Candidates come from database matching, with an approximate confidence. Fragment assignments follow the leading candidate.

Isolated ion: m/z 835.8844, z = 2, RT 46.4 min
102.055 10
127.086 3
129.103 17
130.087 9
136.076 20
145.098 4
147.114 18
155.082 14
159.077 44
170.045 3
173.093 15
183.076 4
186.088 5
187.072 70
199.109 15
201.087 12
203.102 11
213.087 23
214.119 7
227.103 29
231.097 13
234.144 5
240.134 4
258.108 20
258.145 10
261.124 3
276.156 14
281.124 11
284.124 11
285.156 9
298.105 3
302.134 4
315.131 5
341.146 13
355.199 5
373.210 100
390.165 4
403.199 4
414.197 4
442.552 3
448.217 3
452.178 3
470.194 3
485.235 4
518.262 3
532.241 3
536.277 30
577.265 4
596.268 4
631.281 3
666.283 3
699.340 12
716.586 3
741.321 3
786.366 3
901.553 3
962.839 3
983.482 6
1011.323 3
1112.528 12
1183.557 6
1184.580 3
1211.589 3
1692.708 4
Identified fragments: 147.114 y1 | 276.156 y2 | 373.210 y3 | 536.277 y4 | 699.340 y5 | 983.482 y8 | 1112.528 y9 | 1183.557 y10 | 187.072 b2 | 258.108 b3 | 129.103 y1-H2O | 130.087 y1-NH3 | 258.145 y2-H2O | 355.199 y3-H2O | 518.262 y4-H2O | 448.217 y7-NH3^2 | 170.045 b2-NH3 | 341.146 b4-H2O | 470.194 b5-H2O | 159.077 a2 | 145.098 internal AT-CO | 155.082 internal AT-H2O | 173.093 internal AT | 183.076 internal EA-H2O | 186.088 internal AN | 199.109 internal PE-CO | 201.087 internal EA | 203.102 internal TE-CO | 213.087 internal TE-H2O | 214.119 internal NV | 227.103 internal PE | 231.097 internal TE | 261.124 internal YP | 284.124 internal ATE-H2O | 285.156 internal ANV | 302.134 internal ATE | 315.131 internal EAN | 390.165 internal YPE | 414.197 internal EANV | 102.055 immonium E | 136.076 immonium Y
Shortlist:
1. N[Deamidated]AATEAEANVYYPEK (0.95)
Mods: deamidation on N1
Chemical formula: C73H107N17O28
Monoisotopic mass: 1669.7471 Da
Error: +4.2 ppm
Explained intensity: 88%
Bonds covered: 10 of 14
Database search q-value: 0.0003
Measured neutral mass: 1669.754 Da
Order not fixed by the main ion series: N1-A2, T4-E5, A8-V10

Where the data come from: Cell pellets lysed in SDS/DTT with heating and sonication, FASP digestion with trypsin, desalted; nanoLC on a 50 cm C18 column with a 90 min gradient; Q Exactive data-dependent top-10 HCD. Sample details: material: cell pellet. Cleavage enzyme: trypsin. Tandem mass spectra were obtained on Q Exactive.